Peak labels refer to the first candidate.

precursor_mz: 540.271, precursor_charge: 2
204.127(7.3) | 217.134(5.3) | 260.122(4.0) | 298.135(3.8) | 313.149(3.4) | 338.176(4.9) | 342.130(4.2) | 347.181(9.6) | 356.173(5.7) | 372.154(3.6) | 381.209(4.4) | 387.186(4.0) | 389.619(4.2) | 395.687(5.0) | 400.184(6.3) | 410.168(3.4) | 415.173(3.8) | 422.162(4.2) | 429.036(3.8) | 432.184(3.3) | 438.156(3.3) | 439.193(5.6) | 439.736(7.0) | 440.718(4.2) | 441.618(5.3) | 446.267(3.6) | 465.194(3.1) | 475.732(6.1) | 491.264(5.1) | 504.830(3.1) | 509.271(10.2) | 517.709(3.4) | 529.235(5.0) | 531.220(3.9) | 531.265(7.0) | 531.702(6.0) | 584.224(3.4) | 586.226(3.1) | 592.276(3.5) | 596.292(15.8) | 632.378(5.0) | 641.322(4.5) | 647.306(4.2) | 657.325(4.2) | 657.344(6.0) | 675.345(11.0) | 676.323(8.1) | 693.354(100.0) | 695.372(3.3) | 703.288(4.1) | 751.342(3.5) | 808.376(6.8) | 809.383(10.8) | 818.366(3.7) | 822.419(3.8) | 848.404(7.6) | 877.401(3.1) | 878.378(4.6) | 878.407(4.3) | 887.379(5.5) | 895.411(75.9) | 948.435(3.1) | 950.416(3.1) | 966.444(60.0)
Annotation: 381.209 y3 +SFK | 509.271 y4 +Q | 596.292 y5 +S | 693.354 y6 +P | 347.181 y6++ | 808.376 y7 +D | 895.411 y8 +S | 966.444 y9 +A | 387.186 b4 | 491.264 y4-H2O | 675.345 y6-H2O | 676.323 y6-NH3 | 338.176 y6-H2O++ | 395.687 y7-H2O++ | 877.401 y8-H2O | 878.378 y8-NH3 | 948.435 y9-H2O | 531.265 p-H2O++ | 313.149 PSQ internal | 400.184 PSQS internal
Assignment: LASDPSQSFK
Conf.: 0.99
Monoisotopic mass: 1078.5295 Da
Share of listed intensity explained: 64%
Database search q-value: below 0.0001
Measured neutral mass: 1078.527 Da
Residues whose order the peaks leave open: S8-K10

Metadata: In terms of species, the sample is from Bos taurus. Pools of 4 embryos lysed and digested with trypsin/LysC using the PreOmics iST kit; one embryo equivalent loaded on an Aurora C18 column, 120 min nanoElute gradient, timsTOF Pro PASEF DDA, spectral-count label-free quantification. Recorded for this sample: material: pool of 4 embryos; time: 8-12 cell stage. Digestion: trypsin. These spectra were measured on timsTOF.